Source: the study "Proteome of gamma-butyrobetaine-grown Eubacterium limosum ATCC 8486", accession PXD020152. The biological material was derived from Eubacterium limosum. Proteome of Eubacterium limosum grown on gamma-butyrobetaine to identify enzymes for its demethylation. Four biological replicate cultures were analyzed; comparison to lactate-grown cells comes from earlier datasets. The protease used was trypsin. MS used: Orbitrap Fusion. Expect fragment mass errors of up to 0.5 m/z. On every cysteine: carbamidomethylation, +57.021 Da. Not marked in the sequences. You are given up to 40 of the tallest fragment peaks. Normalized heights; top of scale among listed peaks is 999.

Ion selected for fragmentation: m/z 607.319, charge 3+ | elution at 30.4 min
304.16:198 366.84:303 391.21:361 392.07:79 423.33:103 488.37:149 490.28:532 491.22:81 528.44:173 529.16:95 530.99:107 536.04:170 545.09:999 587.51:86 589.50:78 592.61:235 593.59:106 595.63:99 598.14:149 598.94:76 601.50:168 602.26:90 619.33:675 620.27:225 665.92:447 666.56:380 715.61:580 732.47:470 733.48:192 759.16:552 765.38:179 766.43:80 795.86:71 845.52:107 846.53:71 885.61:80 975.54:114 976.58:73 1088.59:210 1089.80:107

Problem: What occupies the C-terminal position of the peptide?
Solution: Arginine, i.e. R.

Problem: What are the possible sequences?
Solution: TKNEEYPLLIEVSER
Match confidence: secure
Close rivals: none in contention

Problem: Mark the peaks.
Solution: 545.09 (b9^2+); 619.33 (y5); 715.61 (b12^2+); 759.16 (b13^2+); 490.28 (y4); 732.47 (y6); 665.92 (b11^2+); 391.21 (y3); 366.84 (y6^2+); 620.27 (y5 isotope); 1088.59 (b9); 304.16 (y2); 733.48 (y6 isotope); 765.38 (b6); 528.44 (y9^2+); 536.04 (b9-18^2+); 488.37 (b8^2+); 975.54 (b8); 845.52 (y7); 491.22 (y4 isotope); 766.43 (b6 isotope); 392.07 (y3 isotope); 976.58 (b8 isotope); 846.53 (y7 isotope); 795.86 (y13^2+)

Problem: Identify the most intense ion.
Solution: The ion b9^2+ accounts for m/z 545.09: the first 9 residues (TKNEEYPLL), charge 2+.

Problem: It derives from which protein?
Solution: Aconitate hydratase (PTZ04_21060, A0ABT5UUX0), residues 608 to 622; it is shared, with other genes numbering 1.

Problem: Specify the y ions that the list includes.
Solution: y2, y3, y4, y5, y6, y7, y9 and y13.